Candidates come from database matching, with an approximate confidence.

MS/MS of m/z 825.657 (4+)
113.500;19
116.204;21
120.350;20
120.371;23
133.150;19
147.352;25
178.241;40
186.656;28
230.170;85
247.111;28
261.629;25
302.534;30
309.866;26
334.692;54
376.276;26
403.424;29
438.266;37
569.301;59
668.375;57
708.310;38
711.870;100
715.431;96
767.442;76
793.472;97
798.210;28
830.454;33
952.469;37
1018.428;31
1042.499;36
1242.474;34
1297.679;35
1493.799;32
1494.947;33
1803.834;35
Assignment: [+229.1629]-HAMVVC[+57.0215]QNTDDTYIPLNHMDPNQK[+229.1629] - very likely, 90%
Mods: a TMT 6/10/11-plex tag on the N-terminus, carbamidomethylation on C6 and a TMT 6/10/11-plex tag on K24
Calculated monoisotopic mass: 3298.5939 Da
Matched intensity: 47%
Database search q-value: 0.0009
Protein: 2-oxoadipate dehydrogenase complex component E1 (DHTKD1, A0ABI7Y358)
Residues: 606-629
Species: Felis catus
Residues whose order the peaks leave open: H1-A2, C6-I14, P15-M19, P21-Q23
Interpreted peaks:
113.500;19 (unknown)
116.204;21 (unknown)
120.350;20 (unknown)
120.371;23 (unknown)
133.150;19 (unknown)
147.352;25 (unknown)
178.241;40 (unknown)
186.656;28 (unknown)
230.170;85 (whole tag)
247.111;28 (unknown)
261.629;25 (unknown)
302.534;30 (unknown)
309.866;26 (unknown)
334.692;54 (b(4)²⁺)
376.276;26 (y(1))
403.424;29 (unknown)
438.266;37 (b(2))
569.301;59 (b(3))
668.375;57 (b(4))
708.310;38 (PLNHMD internal)
711.870;100 (y(10)²⁺)
715.431;96 (y(4))
767.442;76 (b(5))
793.472;97 (unknown)
798.210;28 (unknown)
830.454;33 (y(5))
952.469;37 (unknown)
1018.428;31 (unknown)
1042.499;36 (unknown)
1242.474;34 (unknown)
1297.679;35 (unknown)
1493.799;32 (unknown)
1494.947;33 (unknown)
1803.834;35 (unknown)

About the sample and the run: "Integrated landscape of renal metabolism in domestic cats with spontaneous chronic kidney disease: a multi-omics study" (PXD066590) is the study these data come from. Sample from Felis catus. Conditions of this sample: material: kidney medulla. Protease for the digest: trypsin. The instrument was Orbitrap Fusion Lumos.